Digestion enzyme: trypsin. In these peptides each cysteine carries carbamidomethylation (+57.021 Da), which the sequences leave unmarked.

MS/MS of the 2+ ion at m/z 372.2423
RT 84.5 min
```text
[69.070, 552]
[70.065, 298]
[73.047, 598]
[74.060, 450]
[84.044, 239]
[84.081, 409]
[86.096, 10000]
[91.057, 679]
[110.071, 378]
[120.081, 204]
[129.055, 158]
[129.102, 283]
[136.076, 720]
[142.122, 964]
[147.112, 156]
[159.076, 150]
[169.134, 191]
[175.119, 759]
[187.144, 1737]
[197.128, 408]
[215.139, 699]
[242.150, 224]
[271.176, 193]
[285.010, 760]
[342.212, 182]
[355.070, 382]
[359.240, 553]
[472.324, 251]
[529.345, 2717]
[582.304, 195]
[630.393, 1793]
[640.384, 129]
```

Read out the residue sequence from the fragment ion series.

From precursor m/z 372.2423 and charge 2+, the neutral mass comes to 742.470 Da.

For the y series, read from the C-terminus and start from water plus a proton (19.018):
y1 175.119: +156.101 = R
y3 359.240: +184.121 = a gap, perhaps A + L/I
y4 472.324: +113.084 = L/I
y5 529.345: +57.021 = G
y6 630.393: +101.048 = T
From the final y ion to the full peptide (MH+): 113.08 = L/I

Partial sequence: LTGL[184.121 Da]R. L stands for leucine or isoleucine, which have the same mass.

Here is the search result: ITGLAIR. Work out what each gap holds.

- AI: calculated 184.121, observed 184.121
Its calculated mass is 742.470 Da, and the precursor gives 742.470.

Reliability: 99%
Ions assigned: 175.12 = y1 | 359.24 = y3 | 472.32 = y4 | 529.35 = y5 | 630.39 = y6 | 215.14 = b2 | 271.18 = y2-NH3 | 342.21 = y3-NH3 | 197.13 = b2-H2O | 187.14 = a2 | 159.08 = internal TG | 242.15 = internal GLA | 74.06 = Imm-T | 86.10 = Imm-L/I